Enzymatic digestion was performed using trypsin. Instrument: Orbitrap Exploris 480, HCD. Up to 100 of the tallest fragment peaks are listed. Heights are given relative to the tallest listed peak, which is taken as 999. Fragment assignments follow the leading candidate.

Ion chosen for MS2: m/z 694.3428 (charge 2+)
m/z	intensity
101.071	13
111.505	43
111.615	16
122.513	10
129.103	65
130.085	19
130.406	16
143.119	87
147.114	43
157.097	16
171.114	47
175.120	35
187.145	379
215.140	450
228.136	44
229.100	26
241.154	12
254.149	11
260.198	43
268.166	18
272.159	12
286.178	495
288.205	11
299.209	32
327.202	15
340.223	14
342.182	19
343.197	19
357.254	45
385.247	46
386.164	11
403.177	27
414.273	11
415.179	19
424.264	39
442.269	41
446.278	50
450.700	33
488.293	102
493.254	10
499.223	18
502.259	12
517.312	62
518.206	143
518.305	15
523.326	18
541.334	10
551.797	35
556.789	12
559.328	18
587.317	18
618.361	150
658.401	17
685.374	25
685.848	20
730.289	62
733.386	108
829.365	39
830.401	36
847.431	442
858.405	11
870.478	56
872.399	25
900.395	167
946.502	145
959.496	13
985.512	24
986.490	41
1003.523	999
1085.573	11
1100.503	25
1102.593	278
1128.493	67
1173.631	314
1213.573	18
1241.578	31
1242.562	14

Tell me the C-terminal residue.
K, lysine.

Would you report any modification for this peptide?
No, there is none to report.

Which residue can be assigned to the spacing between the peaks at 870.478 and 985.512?
Taking the difference yields 115.034, in agreement with aspartate (D), residue mass 115.027.

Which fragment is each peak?
129.103	y1-H2O
130.085	y1-NH3
147.114	y1
260.198	y2
403.177	b3
415.179	b7^2
450.700	b8^2
488.293	y4
493.254	y9^2
499.223	b9^2
518.206	b4
559.328	y5
658.401	y6
730.289	b6
829.365	b7
870.478	y8
872.399	a8
900.395	b8
985.512	y9
1128.493	b10
1213.573	y11-H2O
1241.578	b11

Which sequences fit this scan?
RMDDPDVAPMLK (99%)
Likely also present: TLAVGVNDTAGTIR [z=2] - y1 175.120, b2 215.140, b3 286.178, y2 288.205, b4 385.247, b5 442.269, y4 446.278, y5 517.312, b6 541.334, y6 618.361, y7 733.386, y8 847.431, y9 946.502, y10 1003.523, y11 1102.593, y12 1173.631